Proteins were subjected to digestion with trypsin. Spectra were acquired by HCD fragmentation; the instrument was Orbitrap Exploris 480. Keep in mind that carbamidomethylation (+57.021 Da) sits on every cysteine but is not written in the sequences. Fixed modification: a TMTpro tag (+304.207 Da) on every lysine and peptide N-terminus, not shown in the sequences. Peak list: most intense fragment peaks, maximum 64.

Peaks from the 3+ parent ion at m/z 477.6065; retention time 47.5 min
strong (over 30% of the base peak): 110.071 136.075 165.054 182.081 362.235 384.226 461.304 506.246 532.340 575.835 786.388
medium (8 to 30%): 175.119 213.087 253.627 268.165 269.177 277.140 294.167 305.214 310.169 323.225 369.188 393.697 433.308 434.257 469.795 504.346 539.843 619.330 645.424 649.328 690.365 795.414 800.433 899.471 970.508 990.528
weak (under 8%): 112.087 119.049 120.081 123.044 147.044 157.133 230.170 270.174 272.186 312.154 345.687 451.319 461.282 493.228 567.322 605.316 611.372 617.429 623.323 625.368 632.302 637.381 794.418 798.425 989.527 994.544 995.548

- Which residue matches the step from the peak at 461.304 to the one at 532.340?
  For a gap of 71.036, the match is alanine (A), with residue mass 71.037.

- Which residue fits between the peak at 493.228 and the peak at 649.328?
  The separation is 156.100, consistent with arginine (R) at residue mass 156.101.

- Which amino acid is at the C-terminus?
  Y = tyrosine.

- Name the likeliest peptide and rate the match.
  GVALHRPDVY [0.99]

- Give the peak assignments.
  Imm-H 110.071; Imm-R-NH3 112.087; Imm-Y 136.075; y1 182.081; PD internal 213.087; HR internal 294.167; cleaved tag 305.214; PDV internal 312.154; b1 362.235; RPD internal 369.188; y6++ 393.697; a2 433.308; b6-NH3++ 461.282; b2 461.304; b6++ 469.795; y4 493.228; a3 504.346; HRPD internal 506.246; b3 532.340; b8-NH3++ 567.322; b8++ 575.835; a4 617.429; b9++ 625.368; y5-NH3 632.302; b4 645.424; y5 649.328; y6 786.388; y7 899.471; y8 970.508

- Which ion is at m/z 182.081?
  What appears at m/z 182.081 is y1, namely the last residue (Y), charge 1+.

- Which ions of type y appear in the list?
  y1, y4, y5, y6, y7 and y8.